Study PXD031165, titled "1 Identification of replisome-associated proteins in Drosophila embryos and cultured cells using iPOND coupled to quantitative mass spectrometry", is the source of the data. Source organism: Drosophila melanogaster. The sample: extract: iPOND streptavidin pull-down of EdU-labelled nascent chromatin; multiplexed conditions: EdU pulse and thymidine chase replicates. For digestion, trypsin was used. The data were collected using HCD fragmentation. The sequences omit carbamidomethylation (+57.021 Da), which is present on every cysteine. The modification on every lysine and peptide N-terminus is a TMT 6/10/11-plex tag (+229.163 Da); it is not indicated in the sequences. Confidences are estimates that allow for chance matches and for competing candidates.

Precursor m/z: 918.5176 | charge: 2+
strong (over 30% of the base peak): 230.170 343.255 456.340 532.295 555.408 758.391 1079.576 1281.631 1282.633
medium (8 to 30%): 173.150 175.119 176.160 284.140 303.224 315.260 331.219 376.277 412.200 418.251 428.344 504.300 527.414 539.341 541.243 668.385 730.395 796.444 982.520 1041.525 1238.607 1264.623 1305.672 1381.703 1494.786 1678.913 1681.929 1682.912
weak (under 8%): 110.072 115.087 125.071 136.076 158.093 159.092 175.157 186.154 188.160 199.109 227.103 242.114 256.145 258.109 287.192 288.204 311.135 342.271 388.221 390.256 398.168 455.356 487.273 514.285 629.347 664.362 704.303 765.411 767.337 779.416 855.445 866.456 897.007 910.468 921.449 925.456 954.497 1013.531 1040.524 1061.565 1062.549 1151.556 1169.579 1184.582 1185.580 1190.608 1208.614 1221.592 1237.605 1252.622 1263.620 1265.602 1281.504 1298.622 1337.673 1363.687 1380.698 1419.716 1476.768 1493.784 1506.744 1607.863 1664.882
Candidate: LLVPGSSSTTTTSSLR, probability 99%
Elemental formula: C75[13C]4H139N20[15N]O28
Monoisotopic mass: 1835.0203 Da
Intensity explained: 36%
Taxon: Drosophila melanogaster
Order not shown by the fragments: G5-S6, T11-S14
Peaks accounted for: 158.093 [y1-NH3], 175.119 [y1], 230.170 [tag ion], 242.114 [internal PGS], 288.204 [y2], 315.260 [a1], 343.255 [b1], 428.344 [a2], 456.340 [b2], 527.414 [a3], 555.408 [b3], 664.362 [y6], 765.411 [y7], 866.456 [y8], 1040.524 [y10], 1184.582 [y12], 1263.620 [y13-H2O], 1281.631 [y13], 1380.698 [y14], 1476.768 [y15-NH3], 1493.784 [y15]